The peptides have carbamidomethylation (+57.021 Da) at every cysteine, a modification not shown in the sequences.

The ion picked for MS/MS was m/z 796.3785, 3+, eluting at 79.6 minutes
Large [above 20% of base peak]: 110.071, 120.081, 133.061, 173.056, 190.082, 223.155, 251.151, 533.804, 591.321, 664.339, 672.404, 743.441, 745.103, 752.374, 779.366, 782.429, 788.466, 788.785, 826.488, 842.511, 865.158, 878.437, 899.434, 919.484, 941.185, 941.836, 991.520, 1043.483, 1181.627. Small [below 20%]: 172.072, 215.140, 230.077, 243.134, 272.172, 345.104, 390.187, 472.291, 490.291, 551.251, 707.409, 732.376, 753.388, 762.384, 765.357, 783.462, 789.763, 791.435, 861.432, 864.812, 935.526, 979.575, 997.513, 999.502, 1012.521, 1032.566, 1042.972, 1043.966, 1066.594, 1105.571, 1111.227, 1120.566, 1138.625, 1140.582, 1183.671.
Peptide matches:
1. HIPFEQFIQLVCHAGCM[Oxidation]IGN (0.85)
2. something else (0.15)
PTMs: oxidation on M17; Formula: C105H159N29O29S3; Theoretical neutral mass: 2386.1021 Da; Bonds covered: 8 of 19; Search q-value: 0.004; Order taken from the database: H1-I2, P3-Q6, L10-M17
Fragment matches:
* 110.071 = immonium H
* 120.081 = immonium F
* 133.061 = y1
* 172.072 = y2-H2O
* 173.056 = y2-NH3
* 190.082 = y2
* 223.155 = a2
* 251.151 = b2
* 752.374 = b6
* 762.384 = int PFEQFI
* 899.434 = b7
* 1012.521 = b8
* 1042.972 = b17++
* 1043.483 = b17++ M+1
* 1140.582 = b9

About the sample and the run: The sample material stems from Scophthalmus maximus. Recorded for this sample: material: liver lipid droplets; time: 48 hours post-injection; treatment: PBS injection (control). The protease here was trypsin. Setup: Q Exactive HF, HCD.